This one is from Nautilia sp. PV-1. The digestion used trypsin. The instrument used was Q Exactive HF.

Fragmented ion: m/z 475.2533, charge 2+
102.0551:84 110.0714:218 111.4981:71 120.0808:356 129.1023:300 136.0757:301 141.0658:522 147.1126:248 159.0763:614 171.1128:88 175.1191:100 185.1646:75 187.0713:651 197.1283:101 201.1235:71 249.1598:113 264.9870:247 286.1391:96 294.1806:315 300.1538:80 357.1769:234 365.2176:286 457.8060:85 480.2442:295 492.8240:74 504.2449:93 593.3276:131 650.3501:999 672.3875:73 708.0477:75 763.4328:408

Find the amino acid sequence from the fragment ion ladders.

Taking the precursor at m/z 475.2533 with its charge of 2+, we get a neutral mass of 948.492 Da.

The y series goes from the C-terminus, and its starting value is water plus a proton (19.018):
y1 147.1126: +128.0948 = K
y2 294.1806: +147.0680 = F
y3 365.2176: +71.0370 = A
y4 480.2442: +115.0266 = D
y5 593.3276: +113.0834 = L/I
y6 650.3501: +57.0225 = G
y7 763.4328: +113.0827 = L/I
MH+ - last y ion: 186.07 = tentatively W, or A + D, or E + G, order unknown

Start at 1.007 (a proton) and follow the b series from the N-terminus:
b 187.0713: +186.0640 = tentatively W, or A + D, or E + G, order unknown
b 300.1538: +113.0825 = L/I
b 357.1769: +57.0231 = G

Combined: [gap 186.0640]LGLDAFK. These steps give only the mass of each gap. Mass does not tell L from I, so L stands for either.

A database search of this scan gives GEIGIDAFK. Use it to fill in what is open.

Gap 186.0640 -> GE (186.064)
Its calculated mass is 948.492 Da, and the precursor gives 948.492.

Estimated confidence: 0.99
Peaks accounted for: imm. E 102.0551, imm. F 120.0808, y1-H2O 129.1023, y1 147.1126, a2 159.0763, internal-IG 171.1128, b2 187.0713, internal-GID 286.1391, y2 294.1806, b3 300.1538, b4 357.1769, y3 365.2176, y4 480.2442, y5 593.3276, y6 650.3501, y7 763.4328